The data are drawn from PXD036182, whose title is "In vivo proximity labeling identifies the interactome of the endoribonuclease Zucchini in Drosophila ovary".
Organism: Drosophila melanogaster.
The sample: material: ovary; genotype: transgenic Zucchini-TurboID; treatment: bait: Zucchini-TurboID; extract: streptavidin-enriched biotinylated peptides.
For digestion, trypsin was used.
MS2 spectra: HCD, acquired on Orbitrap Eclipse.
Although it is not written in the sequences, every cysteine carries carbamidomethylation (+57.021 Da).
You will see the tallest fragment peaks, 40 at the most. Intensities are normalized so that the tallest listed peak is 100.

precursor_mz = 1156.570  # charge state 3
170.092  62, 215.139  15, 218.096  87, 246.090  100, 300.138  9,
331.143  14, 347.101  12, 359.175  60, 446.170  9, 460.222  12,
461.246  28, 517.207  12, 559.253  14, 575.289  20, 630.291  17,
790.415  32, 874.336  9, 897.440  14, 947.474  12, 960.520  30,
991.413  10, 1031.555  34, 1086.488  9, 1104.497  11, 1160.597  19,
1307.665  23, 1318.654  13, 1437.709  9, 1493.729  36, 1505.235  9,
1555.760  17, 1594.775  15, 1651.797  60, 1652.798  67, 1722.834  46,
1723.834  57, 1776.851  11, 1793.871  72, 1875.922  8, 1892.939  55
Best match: NMITGTSQADCAVLIVAAGTGEFEAGISKNGQTR
Est. probability: 90%
Calculated monoisotopic mass: 3466.6821 Da; Intensity explained: 82%; Bonds covered: 16 of 33; Neutral mass: 3466.688 Da
Peak labels:
215.139: int(IT)
218.096: a2
246.090: b2
331.143: int(CAV)
347.101: int(ADC)
359.175: b3
446.170: int(DCAV)
460.222: b4
461.246: y4
575.289: y5
790.415: y7
897.440: y18^2
960.520: y9
1031.555: y10
1160.597: y11
1307.665: y12
1493.729: y14
1594.775: y15
1651.797: y16
1652.798: y16 M+1
1722.834: y17
1723.834: y17 M+1
1776.851: y18-NH3
1793.871: y18
1875.922: y19-NH3
1892.939: y19